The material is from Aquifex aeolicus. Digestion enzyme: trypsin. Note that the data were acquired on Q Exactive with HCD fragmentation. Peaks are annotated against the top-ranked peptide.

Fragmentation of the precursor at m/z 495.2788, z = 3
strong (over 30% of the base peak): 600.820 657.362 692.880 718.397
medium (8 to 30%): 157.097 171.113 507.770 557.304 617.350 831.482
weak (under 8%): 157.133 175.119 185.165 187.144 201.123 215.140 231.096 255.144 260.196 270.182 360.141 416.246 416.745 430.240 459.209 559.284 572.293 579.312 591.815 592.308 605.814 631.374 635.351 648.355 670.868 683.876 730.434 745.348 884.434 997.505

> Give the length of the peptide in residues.
Residue count: 14.

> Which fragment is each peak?
y1 +R = 175.119, y4 +GTP = 430.240, y5 +E = 559.284, y7 +GE = 745.348, y9 2+ +LR = 507.770, y10 2+ +V = 557.304, y11 2+ +S = 600.820, y12 2+ +L = 657.362, y13 2+ +A = 692.880, b2 +VA = 171.113, y2-NH3 = 255.144, y9-NH3 = 997.505, y11-H2O 2+ = 591.815, y11-NH3 2+ = 592.308, y12-H2O 2+ = 648.355, y13-H2O 2+ = 683.876, int(LS) = 201.123

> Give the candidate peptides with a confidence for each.
VALSVLRGEEGTPR, 99%
Another precursor seems to contribute: GVITEEVIK [z=2] - b2 = 157.097, y2 = 260.196, b3 = 270.182, y5 = 617.350, y6 = 718.397, y7 = 831.482